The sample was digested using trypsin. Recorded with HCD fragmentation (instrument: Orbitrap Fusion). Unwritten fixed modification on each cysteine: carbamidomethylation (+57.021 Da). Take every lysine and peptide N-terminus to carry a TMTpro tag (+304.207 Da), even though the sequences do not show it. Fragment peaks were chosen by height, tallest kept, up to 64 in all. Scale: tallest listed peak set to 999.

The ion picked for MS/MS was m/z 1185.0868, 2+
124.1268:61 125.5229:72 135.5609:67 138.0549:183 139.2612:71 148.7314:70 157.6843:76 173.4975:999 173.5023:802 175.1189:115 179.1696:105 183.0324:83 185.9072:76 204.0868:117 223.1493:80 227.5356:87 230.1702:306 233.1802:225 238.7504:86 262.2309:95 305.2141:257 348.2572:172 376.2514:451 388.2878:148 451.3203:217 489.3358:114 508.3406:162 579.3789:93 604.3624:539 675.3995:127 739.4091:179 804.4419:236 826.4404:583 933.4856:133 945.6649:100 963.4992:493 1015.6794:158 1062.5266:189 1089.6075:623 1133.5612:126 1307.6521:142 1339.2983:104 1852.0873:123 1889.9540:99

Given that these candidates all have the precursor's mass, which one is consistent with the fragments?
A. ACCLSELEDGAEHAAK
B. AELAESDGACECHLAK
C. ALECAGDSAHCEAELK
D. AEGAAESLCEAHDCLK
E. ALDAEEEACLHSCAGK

E

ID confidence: very high, 99%
Identified fragments: 451.32 y1 | 508.34 y2 | 579.38 y3 | 739.41 y4 | 826.44 y5 | 963.50 y6 | 1307.65 y9 | 376.25 b1 | 489.34 b2 | 604.36 b3 | 675.40 b4 | 804.44 b5 | 933.49 b6 | 1062.53 b7 | 1133.56 b8 | 348.26 a1 | 305.21 tag ion